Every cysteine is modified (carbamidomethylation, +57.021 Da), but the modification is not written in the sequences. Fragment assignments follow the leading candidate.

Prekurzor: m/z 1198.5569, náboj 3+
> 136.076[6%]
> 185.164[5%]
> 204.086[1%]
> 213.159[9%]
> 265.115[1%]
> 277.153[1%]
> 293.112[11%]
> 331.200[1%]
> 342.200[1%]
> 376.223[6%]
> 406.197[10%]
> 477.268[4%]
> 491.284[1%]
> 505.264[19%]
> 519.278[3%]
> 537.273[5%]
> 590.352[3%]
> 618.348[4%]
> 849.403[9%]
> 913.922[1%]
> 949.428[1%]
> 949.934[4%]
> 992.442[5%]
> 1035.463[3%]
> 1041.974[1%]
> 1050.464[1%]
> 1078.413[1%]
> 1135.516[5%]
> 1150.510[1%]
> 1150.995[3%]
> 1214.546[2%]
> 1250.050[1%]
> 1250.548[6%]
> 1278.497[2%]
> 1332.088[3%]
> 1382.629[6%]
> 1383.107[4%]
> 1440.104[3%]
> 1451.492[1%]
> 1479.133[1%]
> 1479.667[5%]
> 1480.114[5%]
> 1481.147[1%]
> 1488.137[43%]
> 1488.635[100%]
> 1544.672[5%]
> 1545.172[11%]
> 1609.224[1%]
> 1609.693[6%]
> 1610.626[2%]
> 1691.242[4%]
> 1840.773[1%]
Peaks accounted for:
537.27 y4
1135.52 y11
1250.55 y12 +D
849.40 y16^2+
913.92 y17^2+ +E
949.43 y18^2+ +A
1035.46 y20^2+ +GD
1150.51 y22^2+ +TE
1214.55 y23^2+ +Q
1250.05 y24^2+ +A
1488.14 y28^2+
1544.67 y29^2+ +I
1609.22 y30^2+ +E
213.16 b2 +VL
376.22 b3 +Y
505.26 b4 +E
618.35 b5 +I
1479.13 y28-H2O^2+
1479.67 y28-NH3^2+
185.16 a2
477.27 a4
590.35 a5
265.12 int TY
277.15 int LY
293.11 int YE
406.20 int LYE
519.28 int LYEI
136.08 imm. Y
949.93 y18^2+ iso1
1488.64 y28^2+ iso1
1545.17 y29^2+ iso1
Candidate: VLYEIPDTYAQTEGDAEPPRPDAGGPNSDFNTR via the M+1 peak, probability 90%
Monoisotopic mass: 3591.6390 Da
Source protein: Proline-rich protein 15-like protein (PRR15L, Q9BU68)
Location: 22-54
Species: Homo sapiens
Observed mass: 3592.649 Da (M+1 peak)

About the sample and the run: The sample is from Homo sapiens. Sample conditions: fraction: 03. Protein cleavage by trypsin. The method of fragmentation was HCD.